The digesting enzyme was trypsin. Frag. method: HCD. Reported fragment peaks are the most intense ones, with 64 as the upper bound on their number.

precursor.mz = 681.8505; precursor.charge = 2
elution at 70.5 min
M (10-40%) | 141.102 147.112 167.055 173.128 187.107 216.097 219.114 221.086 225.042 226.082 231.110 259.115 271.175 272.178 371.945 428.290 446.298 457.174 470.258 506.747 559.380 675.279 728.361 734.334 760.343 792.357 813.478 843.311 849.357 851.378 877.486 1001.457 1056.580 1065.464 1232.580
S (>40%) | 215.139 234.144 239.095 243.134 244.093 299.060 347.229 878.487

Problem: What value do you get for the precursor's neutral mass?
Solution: M = (m/z − 1.00728) × 2 = 1361.686 Da.

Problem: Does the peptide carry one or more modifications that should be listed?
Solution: Yes, the peptide is modified: oxidation on M7.

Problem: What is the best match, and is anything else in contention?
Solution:
* IENENGM[Oxidation]IVLSK, probability 0.99

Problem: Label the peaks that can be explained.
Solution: 147.112 (y1) | 234.144 (y2) | 347.229 (y3) | 446.298 (y4) | 559.380 (y5) | 877.486 (y8) | 243.134 (b2) | 428.290 (y4-H2O) | 813.478 (y8-CH4SO) | 1232.580 (y11-NH3) | 215.139 (a2)

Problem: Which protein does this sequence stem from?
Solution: Small ribosomal subunit protein bS1 (AZI86_17715, A0A150WFZ1, Bdellovibrio bacteriovorus), residues 87 to 98; number of other genes with the same peptide: 2.

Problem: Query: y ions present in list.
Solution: y1, y2, y3, y4, y5 and y8.

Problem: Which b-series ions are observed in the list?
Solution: b2.